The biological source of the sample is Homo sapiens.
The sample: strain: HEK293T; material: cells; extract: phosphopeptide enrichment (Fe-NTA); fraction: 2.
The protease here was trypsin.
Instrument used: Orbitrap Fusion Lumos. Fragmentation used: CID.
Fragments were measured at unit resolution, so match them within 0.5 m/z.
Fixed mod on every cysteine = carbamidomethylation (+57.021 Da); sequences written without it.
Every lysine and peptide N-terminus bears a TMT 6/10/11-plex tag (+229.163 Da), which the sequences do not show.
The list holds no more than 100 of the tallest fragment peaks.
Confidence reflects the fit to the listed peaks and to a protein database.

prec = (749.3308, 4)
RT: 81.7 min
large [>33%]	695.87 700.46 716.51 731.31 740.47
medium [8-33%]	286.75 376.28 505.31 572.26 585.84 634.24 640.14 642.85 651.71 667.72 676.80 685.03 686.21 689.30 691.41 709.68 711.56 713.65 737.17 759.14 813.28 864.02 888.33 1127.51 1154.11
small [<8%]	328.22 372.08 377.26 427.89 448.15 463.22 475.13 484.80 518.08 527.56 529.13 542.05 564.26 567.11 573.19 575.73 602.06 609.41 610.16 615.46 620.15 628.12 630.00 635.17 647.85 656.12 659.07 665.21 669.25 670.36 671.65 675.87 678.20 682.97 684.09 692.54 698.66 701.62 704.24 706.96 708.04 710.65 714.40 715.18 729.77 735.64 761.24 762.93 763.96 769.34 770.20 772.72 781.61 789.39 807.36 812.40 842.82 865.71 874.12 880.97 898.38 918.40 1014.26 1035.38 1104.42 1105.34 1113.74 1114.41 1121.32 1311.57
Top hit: EVATEEFNS(+79.97)DIS(+79.97)LSDNTT(+79.97)PVK 90%
Calculated mass: 2993.3003 Da | Mass error: -2.1 ppm | Explained intensity: 27% | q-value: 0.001 | Species: Homo sapiens | Precursor neutral mass: 2993.294 Da
Peak labels: 286.75 = y(3)^2, 376.28 = y(1), 475.13 = y(2), 529.13 = b(3), 572.26 = y(3), 573.19 = y(3)+i, 585.84 = y(8)^2, 667.72 = b(10)-98^2, 676.80 = y(10)-98^2, 716.51 = b(10)^2, 731.31 = a(5), 759.14 = b(5), 864.02 = b(13)-98^2, 888.33 = b(6), 1035.38 = b(7)